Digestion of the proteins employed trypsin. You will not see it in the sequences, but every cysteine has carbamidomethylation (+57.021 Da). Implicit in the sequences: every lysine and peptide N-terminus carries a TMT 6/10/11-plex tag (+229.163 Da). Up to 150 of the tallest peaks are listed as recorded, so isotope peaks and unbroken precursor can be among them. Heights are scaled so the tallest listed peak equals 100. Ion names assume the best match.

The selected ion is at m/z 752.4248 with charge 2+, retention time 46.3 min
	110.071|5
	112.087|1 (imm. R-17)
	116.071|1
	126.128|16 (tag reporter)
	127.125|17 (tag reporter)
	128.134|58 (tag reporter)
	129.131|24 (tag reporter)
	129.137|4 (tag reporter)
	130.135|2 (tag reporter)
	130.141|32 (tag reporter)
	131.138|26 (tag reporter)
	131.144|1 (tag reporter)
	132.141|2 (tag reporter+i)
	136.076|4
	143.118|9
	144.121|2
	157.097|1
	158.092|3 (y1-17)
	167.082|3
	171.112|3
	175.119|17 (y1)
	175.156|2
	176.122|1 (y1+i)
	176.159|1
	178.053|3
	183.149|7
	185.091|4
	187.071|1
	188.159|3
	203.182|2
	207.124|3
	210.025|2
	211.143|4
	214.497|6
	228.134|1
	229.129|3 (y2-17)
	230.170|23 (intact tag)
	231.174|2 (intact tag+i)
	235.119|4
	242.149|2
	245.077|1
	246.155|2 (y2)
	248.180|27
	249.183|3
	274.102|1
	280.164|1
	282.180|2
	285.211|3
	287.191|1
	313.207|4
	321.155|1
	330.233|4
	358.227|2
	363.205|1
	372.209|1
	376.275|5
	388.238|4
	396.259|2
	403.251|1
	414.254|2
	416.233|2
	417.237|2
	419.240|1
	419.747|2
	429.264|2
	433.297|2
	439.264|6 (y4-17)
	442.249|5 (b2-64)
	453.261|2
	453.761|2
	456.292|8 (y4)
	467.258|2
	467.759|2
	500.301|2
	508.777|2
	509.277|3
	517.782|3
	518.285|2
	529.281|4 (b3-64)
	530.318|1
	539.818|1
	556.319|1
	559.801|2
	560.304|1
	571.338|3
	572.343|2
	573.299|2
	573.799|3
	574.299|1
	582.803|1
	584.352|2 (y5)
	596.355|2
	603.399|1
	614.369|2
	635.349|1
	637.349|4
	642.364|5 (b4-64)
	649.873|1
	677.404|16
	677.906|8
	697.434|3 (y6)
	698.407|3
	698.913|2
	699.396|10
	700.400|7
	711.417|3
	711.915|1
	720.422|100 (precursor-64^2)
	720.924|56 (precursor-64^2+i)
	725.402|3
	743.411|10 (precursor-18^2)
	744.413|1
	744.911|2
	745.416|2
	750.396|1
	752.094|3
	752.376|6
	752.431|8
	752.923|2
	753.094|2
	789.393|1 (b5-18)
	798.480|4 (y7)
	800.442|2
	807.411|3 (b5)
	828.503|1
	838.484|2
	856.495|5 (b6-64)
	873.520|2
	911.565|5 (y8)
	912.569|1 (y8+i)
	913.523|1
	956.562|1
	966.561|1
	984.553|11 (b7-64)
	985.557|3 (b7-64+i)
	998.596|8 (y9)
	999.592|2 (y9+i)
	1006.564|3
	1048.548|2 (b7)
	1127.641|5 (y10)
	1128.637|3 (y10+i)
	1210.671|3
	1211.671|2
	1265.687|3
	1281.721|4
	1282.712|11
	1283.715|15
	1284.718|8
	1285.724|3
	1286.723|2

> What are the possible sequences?
M(+15.99)ESLTLQPIAR
Confidence in the match: 0.99

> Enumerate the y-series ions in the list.
y1, y2, y4, y5, y6, y7, y8, y9 and y10.

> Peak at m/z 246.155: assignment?
The ion at m/z 246.155 is y2, corresponding to the last 2 residues (AR), charge 1+.